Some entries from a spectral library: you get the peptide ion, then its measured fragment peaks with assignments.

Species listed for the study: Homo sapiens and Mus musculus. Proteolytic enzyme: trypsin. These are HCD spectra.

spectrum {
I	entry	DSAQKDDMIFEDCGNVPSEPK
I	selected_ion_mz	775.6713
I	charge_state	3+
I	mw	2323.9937
ProductMz          Relative intensity Annotation
557.292            100                y5
120.081            98                 imm(F)
1004.435           59                 b9
891.350            57                 b8
244.165            52                 y2
1045.461           43                 y10
129.102            28                 y1-H2O
930.436            26                 y9
827.426            26                 y8
1174.503           26                 y11
1122.601           22
760.308            19                 b7
1321.573           17                 y12
147.113            16                 y1
603.280            16
277.118            15                 internal FE
392.145            13                 internal FED
656.362            13                 y6
249.124            12                 internal FE-CO
296.196            12
1151.499           11                 b10
110.071            11
770.411            11                 y7
136.075            10
1121.597           9
314.135            9                  internal PSE
157.133            9
226.155            8                  y2-H2O
802.379            8
256.093            8                  b3-H2O
1322.556           8
976.458            8
986.415            8                  b9-H2O
731.333            7
130.086            7                  y1-NH3
653.319            7
1156.487           7                  y11-H2O
296.123            7                  internal PSE-H2O
815.353            7
645.283            6                  b6
402.160            6                  b4
460.244            6                  y4
355.198            6                  y3-H2O
314.208            6
884.865            6                  b16(2+)
561.803            6
873.357            5
879.433            5
516.229            5
822.433            5
1028.444           5                  y10-NH3
167.081            5
203.066            5                  b2
489.178            5
765.294            5
490.194            5                  internal KDDM
761.329            4
1669.643           4                  b15
1280.543           4                  b11
201.124            4
357.250            4
185.056            4                  b2-H2O
373.209            4                  y3
923.451            4
}
ID confidence: 0.99

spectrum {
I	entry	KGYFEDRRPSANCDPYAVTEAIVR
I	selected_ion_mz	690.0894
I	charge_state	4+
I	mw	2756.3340
ProductMz          Relative intensity Annotation
820.366            100                b14(2+)
688.401            50                 y6
985.946            43                 b17(2+)
950.422            36                 b16(2+)
1014.498           35
136.075            34                 imm(Y)
507.752            27
868.889            26                 b15(2+)
129.102            25
547.247            22                 b14(3+)
175.119            20                 y1
147.113            20
120.081            19                 imm(F)
787.463            19                 y7
681.344            17
587.351            17                 y5
971.949            17
668.326            16
458.307            16                 y4
235.107            16                 internal YA
680.821            15
680.333            15
811.866            15                 b14-NH3(2+)
858.507            15                 y8
869.413            15
110.072            14
263.103            14
130.086            12
811.366            11                 b14-H2O(2+)
244.165            11
579.601            11                 b15(3+)
1035.486           11                 b18(2+)
169.134            10
936.430            10
818.398            10
242.150            10
740.321            10                 b6
672.328            9
658.311            9
251.150            9
201.124            8                  internal VT
157.133            7
387.277            7                  y3
364.231            7
756.321            7
115.087            7
1021.538           7
198.088            7
549.277            7
1016.492           7
842.113            7
775.389            7
640.312            6
558.274            6
632.309            6
879.423            6
674.817            6
647.626            6
129.066            6
671.340            6
197.130            6
792.938            6
761.358            6                  y14(2+)
625.298            6                  b5
}
ID confidence: 0.99